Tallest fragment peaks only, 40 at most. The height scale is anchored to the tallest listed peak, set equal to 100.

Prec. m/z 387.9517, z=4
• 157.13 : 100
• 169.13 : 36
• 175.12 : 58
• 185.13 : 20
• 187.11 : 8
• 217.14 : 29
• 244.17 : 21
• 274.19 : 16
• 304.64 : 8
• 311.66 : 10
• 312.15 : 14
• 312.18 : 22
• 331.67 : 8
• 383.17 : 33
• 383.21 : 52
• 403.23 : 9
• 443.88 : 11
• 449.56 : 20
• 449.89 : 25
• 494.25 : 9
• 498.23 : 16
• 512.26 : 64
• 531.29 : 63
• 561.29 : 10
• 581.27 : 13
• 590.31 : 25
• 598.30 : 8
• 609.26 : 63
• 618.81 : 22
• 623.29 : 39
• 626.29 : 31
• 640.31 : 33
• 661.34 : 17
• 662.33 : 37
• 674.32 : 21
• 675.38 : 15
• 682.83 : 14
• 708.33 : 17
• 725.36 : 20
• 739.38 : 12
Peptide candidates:
  ALQDRPEVQEAHR	99%
PTMs: none
Formula: C64H105N23O22
Theoretical neutral mass: 1547.7805 Da
Precursor mass error: -1.8 ppm
Explained intensity: 49%
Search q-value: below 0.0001
From protein: Transcriptional regulator, AsnC family (SPO2631, Q5LQ65)
Residues: 89-101
Observed mass: 1547.778 Da
Order taken from the database: A1-L2, R5-E7
Ions assigned:
- a2, 157.13
- y1, 175.12
- b2, 185.13
- y5-H2O^2+, 311.66
- y5-NH3^2+, 312.15
- y2, 312.18
- y3, 383.21
- y4-H2O, 494.25
- internal DRPE, 498.23
- y4, 512.26
- y9^2+, 561.29
- y10^2+, 618.81
- y5-NH3, 623.29
- y5, 640.31
- y11-NH3^2+, 674.32
- y11^2+, 682.83
- y6, 739.38

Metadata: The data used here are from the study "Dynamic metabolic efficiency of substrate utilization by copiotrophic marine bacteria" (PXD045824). Species in the dataset: Alteromonas macleodii and Ruegeria pomeroyi DSS-3. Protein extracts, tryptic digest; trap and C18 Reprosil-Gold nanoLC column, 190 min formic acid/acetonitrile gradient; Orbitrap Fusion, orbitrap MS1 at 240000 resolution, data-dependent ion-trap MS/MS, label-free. The digestion used trypsin. Spectra from Orbitrap Fusion.